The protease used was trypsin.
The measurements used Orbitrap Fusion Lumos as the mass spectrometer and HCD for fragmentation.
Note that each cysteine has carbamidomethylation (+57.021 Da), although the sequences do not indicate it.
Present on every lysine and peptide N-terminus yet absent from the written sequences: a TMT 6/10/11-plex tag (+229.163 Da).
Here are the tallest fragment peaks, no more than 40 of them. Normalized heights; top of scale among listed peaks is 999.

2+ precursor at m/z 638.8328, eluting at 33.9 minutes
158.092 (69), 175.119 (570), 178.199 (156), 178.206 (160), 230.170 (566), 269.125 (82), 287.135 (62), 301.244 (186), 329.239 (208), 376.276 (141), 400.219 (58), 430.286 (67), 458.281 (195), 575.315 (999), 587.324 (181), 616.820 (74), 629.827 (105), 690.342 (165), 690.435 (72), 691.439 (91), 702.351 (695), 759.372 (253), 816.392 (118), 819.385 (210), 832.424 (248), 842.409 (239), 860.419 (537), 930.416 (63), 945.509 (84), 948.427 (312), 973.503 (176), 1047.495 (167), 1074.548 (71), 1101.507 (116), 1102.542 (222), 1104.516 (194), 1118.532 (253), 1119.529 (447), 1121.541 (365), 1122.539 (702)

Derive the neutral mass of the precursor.
1275.651 Da; that is (m/z − 1.00728) times 2.

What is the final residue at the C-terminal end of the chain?
R, that is, arginine.

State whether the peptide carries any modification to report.
Negative.

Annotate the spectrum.
y_5 = 575.315; b_4 = 702.351; y_1 = 175.119; intact tag = 230.170; b_6 = 860.419; y_8 = 948.427; b_5 = 759.372; a_6 = 832.424; b_6-H2O = 842.409; b_8 = 1102.542; y_7 = 819.385; b_1 = 329.239; b_2 = 458.281; a_1 = 301.244; b_3 = 587.324; b_7 = 973.503; y_6 = 690.342; parent-H2O++ = 629.827; a_7 = 945.509; a_8 = 1074.548; y_1-NH3 = 158.092; a_2 = 430.286; y_8-H2O = 930.416; y_2-NH3 = 287.135; y_3-NH3 = 400.219

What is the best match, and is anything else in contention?
VEEDGTLER (confidence 0.99)

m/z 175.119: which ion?
The peak at m/z 175.119 is y_1: the last residue (R), charge 1+.

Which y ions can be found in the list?
y1, y5, y6, y7 and y8.